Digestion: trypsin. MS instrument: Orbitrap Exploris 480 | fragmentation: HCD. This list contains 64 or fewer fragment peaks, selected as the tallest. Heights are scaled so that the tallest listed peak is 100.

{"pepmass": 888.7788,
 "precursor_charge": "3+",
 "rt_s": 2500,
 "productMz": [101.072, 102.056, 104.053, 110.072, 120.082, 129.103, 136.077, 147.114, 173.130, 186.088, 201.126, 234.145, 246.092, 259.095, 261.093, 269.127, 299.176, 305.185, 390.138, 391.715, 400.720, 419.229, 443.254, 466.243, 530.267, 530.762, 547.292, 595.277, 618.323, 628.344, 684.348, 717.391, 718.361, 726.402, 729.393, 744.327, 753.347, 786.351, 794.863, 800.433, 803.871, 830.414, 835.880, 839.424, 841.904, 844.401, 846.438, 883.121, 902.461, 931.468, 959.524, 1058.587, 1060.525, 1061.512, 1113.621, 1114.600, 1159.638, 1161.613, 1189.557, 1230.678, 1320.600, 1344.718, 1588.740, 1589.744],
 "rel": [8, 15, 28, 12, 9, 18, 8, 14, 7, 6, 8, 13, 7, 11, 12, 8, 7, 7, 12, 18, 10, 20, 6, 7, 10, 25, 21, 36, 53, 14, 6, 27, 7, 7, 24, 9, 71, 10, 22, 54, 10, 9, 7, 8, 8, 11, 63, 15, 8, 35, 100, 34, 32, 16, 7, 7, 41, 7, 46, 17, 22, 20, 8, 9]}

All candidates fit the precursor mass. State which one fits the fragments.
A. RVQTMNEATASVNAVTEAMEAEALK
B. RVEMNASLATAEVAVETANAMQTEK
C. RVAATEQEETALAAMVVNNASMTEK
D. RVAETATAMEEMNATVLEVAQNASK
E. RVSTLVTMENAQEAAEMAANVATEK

Pick D, RVAETATAMEEMNATVLEVAQNASK.

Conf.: high, 99%
Matched peaks: 147.11 is y(1), 234.15 is y(2), 305.19 is y(3), 419.23 is y(4), 547.29 is y(5), 618.32 is y(6), 717.39 is y(7), 846.44 is y(8), 959.52 is y(9), 1058.59 is y(10), 1159.64 is y(11), 1230.68 is y(12), 1344.72 is y(13), 628.34 is b(6), 729.39 is b(7), 800.43 is b(8), 400.72 is b(8)(2+), 931.47 is b(9), 466.24 is b(9)(2+), 1060.53 is b(10), 530.76 is b(10)(2+), 1189.56 is b(11), 595.28 is b(11)(2+), 1320.60 is b(12), 753.35 is b(14)(2+), 803.87 is b(15)(2+), 129.10 is y(1)-H2O, 530.27 is y(5)-NH3, 391.72 is b(8)-H2O(2+), 1588.74 is b(15)-H2O, 794.86 is b(15)-H2O(2+), 844.40 is b(16)-H2O(2+), 173.13 is int. TV-CO, 186.09 is int. NA, 201.13 is int. TV, 246.09 is int. MN, 259.10 is int. EE, 261.09 is int. ME, 390.14 is int. MEE, 443.25 is int. TVLE, 101.07 is immonium Q, 102.06 is immonium E, 104.05 is immonium M, 1589.74 is b(15)-H2O 13C